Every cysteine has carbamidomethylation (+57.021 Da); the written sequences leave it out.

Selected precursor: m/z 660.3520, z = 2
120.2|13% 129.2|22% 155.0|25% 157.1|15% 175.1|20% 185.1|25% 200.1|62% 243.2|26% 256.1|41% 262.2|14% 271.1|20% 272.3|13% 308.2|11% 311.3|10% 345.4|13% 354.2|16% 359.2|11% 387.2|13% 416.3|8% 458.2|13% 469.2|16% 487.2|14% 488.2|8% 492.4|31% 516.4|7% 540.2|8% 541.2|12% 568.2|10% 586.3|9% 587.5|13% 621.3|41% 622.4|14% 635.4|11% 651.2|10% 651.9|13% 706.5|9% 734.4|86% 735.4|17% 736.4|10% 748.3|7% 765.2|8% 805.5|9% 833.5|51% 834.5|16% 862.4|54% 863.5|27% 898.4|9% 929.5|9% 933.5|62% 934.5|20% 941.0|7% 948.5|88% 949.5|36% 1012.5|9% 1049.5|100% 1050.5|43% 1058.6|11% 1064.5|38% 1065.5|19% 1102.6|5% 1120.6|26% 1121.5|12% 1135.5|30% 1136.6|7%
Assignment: AGAATDVIEFGLR 0.99
Formula: C58H94N16O19
Explained intensity: 58%
Bonds covered: 10 of 12
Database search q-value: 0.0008
Protein match: Vitellogenin 2 (vtg2, Q1MTC4)
Location: 671-683
Organism: Danio rerio
Specificity: one end was not made by the enzyme
Order not fixed by the main ion series: A1-G2, G11-L12
Annotation: 1049.5 -> y9; 948.5 -> y8; 734.4 -> y6; 200.1 -> b3; 833.5 -> y7; 1050.5 -> y9 13C; 621.3 -> y5; 949.5 -> y8 13C; 492.4 -> y4; 243.2 -> a4; 1120.6 -> y10; 129.2 -> b2; 175.1 -> y1; 271.1 -> b4; 735.4 -> y6 13C; 834.5 -> y7 13C; 354.2 -> b5-H2O; 469.2 -> b6-H2O; 157.1 -> y1-H2O; 622.4 -> y5 13C; 487.2 -> b6; 120.2 -> F immonium; 345.4 -> y3; 1121.5 -> y10 13C; 568.2 -> b7-H2O; 586.3 -> b7; 516.4 -> y9-H2O(2+); 1102.6 -> y10-H2O

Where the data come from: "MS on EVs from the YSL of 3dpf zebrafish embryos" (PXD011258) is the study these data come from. Sample species: Danio rerio. Proteins were digested with trypsin. Peptides were fragmented with HCD and the spectra were recorded on LTQ Orbitrap. Expect fragment mass errors of up to 0.5 m/z.